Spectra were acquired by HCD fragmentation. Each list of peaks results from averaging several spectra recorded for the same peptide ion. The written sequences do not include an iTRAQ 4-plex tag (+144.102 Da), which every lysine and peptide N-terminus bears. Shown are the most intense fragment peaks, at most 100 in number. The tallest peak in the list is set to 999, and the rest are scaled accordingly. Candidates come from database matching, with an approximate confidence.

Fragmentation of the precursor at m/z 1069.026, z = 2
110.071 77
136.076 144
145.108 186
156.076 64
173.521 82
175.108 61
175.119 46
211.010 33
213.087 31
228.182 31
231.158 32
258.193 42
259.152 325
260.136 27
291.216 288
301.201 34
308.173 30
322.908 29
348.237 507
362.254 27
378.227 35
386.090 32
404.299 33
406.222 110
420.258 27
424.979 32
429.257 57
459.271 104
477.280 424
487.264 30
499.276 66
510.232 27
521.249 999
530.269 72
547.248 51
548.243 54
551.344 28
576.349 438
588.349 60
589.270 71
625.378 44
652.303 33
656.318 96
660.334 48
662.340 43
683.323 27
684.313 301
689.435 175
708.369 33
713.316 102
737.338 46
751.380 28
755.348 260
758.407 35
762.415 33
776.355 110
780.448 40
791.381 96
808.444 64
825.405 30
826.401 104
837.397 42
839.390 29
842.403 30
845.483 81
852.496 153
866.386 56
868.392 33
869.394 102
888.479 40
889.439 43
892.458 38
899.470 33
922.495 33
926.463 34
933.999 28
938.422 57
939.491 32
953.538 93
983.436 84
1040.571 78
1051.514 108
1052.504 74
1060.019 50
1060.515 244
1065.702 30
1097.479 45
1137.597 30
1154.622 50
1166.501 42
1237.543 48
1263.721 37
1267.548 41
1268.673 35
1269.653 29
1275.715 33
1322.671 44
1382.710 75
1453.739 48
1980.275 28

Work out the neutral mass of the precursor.
Neutral mass: 2136.037 Da; formula: (m/z − 1.00728) × 2.

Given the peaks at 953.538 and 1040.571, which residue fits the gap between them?
Between the peaks lies a gap of 87.033, matching serine (S), for which the residue mass is 87.032.

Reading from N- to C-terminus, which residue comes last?
Lysine (K)

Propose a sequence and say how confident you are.
1) NFDYANNNSTYIVEGK [near certain]

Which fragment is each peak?
521.249 b3; 348.237 y2; 576.349 y4; 477.280 y3; 259.152 b1; 684.313 b4; 291.216 y1; 755.348 b5; 1060.515 precursor-NH3^2; 145.108 intact tag; 689.435 y5; 852.496 y6; 136.076 imm(Y); 406.222 b2; 459.271 y3-H2O; 869.394 b6; 656.318 a4; 953.538 y7; 983.436 b7; 1040.571 y8; 1382.710 y11; 1060.019 precursor-H2O^2; 1154.622 y9; 1453.739 y12; 737.338 b5-H2O; 1097.479 b8; 1166.501 b9-H2O; 1267.548 b10-H2O; 1268.673 y10; 378.227 a2; 231.158 a1; 1137.597 y9-NH3